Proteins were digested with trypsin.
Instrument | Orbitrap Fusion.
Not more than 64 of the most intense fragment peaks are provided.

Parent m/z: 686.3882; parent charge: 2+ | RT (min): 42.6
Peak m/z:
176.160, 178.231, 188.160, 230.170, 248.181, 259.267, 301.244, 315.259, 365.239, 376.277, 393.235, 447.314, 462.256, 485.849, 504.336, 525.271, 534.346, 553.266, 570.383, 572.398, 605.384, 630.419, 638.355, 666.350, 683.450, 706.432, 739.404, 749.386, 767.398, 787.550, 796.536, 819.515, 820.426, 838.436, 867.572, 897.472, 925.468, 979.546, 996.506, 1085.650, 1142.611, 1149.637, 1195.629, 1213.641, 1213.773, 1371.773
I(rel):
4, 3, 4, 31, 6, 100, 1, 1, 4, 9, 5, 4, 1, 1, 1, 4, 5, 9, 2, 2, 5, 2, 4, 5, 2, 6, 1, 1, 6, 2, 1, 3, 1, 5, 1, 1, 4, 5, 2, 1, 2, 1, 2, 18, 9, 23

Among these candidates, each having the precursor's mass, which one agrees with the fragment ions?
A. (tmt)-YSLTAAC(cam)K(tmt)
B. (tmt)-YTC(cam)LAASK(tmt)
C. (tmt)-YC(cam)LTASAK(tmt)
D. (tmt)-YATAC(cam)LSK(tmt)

C - (tmt)-YC(cam)LTASAK(tmt). In terms of matched b and y ions, the counts are 4 for A, 8 for B, 14 for C and 4 for D.

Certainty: confident, 99%
Explained peaks: 230.170 (tag ion); 365.239 (a1); 376.277 (y1); 393.235 (b1); 447.314 (y2); 525.271 (a2); 534.346 (y3); 553.266 (b2); 605.384 (y4); 638.355 (a3); 666.350 (b3); 706.432 (y5); 739.404 (a4); 749.386 (b4-H2O); 767.398 (b4); 819.515 (y6); 820.426 (b5-H2O); 838.436 (b5); 897.472 (a6); 925.468 (b6); 979.546 (y7); 996.506 (b7); 1371.773 (precursor)